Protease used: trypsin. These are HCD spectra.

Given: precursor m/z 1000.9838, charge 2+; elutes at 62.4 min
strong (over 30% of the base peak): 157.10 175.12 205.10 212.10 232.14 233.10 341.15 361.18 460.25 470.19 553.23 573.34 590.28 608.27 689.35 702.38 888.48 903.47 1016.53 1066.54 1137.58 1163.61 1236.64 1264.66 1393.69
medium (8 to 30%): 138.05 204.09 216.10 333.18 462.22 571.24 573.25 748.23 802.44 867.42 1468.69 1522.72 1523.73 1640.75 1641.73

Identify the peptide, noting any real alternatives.
(pyro)-QGVPNEETFQSVELVEGR
ID confidence: secure, 99%
Close rivals: -

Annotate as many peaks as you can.
175.12 y1; 232.14 y2; 361.18 y3; 460.25 y4; 573.34 y5; 702.38 y6; 888.48 y8; 1016.53 y9; 1163.61 y10; 1264.66 y11; 1393.69 y12; 1522.72 y13; 867.42 y15^2; 608.27 b6; 157.10 internal GV; 212.10 internal PN; 216.10 internal QS; 341.15 internal PNE; 470.19 internal PNEE; 571.24 internal PNEET; 1523.73 y13 isotope

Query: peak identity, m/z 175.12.
At m/z 175.12: y1, corresponding to the last residue (R), charge 1+.

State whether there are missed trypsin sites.
No missed sites.

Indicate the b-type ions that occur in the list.
b6.